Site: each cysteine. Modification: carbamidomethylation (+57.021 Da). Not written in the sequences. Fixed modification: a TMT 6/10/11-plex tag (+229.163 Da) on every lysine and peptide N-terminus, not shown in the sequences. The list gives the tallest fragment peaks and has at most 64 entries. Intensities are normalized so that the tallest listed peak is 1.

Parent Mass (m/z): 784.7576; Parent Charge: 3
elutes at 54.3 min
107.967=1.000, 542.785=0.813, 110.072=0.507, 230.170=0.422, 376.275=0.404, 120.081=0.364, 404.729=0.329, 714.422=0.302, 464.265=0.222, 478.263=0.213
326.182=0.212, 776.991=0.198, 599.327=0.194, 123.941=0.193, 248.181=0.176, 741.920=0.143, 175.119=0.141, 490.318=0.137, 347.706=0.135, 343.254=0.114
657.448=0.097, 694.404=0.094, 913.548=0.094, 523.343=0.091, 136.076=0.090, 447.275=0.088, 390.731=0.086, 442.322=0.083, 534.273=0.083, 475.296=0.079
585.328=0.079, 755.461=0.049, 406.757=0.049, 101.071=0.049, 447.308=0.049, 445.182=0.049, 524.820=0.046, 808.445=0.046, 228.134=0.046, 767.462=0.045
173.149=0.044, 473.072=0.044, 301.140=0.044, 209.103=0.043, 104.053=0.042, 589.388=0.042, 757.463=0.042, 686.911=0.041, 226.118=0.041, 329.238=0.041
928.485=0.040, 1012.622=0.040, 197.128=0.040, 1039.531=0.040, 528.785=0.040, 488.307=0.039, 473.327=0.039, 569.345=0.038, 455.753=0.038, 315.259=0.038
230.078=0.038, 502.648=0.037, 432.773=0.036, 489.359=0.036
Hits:
* VLHDNFEIVQGLMTTVHAV - very strong, 99%
Modifications: only the fixed ones | Formula: C103[13C]4H171N26[15N]O30S | Calculated monoisotopic mass: 2351.2510 Da | Backbone bonds with an ion: 10 of 18 | Termini: one end was not made by the enzyme | Stretches of unproven order: H3-D4, G11-V16, H17-V19
Fragment assignments: 101.071: imm Q, 104.053: imm M, 110.072: imm H, 120.081: imm F, 230.170: cleaved tag, 326.182: y3, 329.238: b1, 347.706: b4++, 404.729: b5++, 442.322: b2, 478.263: b6++, 528.785: y10++, 534.273: b7-NH3++, 542.785: b7++, 599.327: b8++, 694.404: b4, 808.445: b5, 928.485: y9, 1039.531: y10-NH3

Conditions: The sample was prepared from Eriocheir sinensis. Sample conditions: material: androgenic gland. The proteins were cleaved with trypsin. The spectra come from Q Exactive HF, and fragmentation was by HCD.